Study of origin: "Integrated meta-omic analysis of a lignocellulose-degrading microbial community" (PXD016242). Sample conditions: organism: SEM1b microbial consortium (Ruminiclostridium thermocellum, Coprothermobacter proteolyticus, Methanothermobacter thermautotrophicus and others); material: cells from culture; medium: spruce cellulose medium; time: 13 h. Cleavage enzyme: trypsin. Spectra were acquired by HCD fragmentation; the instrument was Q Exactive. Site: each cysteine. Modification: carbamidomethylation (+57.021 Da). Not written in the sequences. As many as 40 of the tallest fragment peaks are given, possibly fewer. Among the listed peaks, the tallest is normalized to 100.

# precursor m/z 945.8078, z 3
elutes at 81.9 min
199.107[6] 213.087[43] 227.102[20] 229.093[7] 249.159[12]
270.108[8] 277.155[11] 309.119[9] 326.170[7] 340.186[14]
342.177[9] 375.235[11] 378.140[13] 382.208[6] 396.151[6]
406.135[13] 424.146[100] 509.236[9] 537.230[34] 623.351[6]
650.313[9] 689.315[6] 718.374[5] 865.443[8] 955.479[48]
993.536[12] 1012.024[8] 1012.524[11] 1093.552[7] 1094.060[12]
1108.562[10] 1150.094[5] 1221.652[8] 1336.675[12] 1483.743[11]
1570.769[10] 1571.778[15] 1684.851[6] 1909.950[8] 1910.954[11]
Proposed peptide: GN[Ammonia-loss]GPDLIYLPELSFDIDKFVEDVTR [tentative, 55%]
Fragment ions:
375.235: y3
718.374: y6
865.443: y7
993.536: y8
1108.562: y9
1221.652: y10
1336.675: y11
1483.743: y12
1570.769: y13
1909.950: y16
955.479: y16++
1012.024: y17++
1093.552: y18++
1150.094: y19++
309.119: b4
424.146: b5
537.230: b6
650.313: b7
406.135: b5-H2O
396.151: a5
509.236: a6
199.107: PE-CO internal
213.087: PD internal
227.102: PE internal
249.159: IY-CO internal
270.108: GPD internal
277.155: IY internal
326.170: PDL internal
340.186: LPE internal
689.315: PELSFD internal
1012.524: y17++ isotope
1094.060: y18++ isotope
1571.778: y13 isotope
1910.954: y16 isotope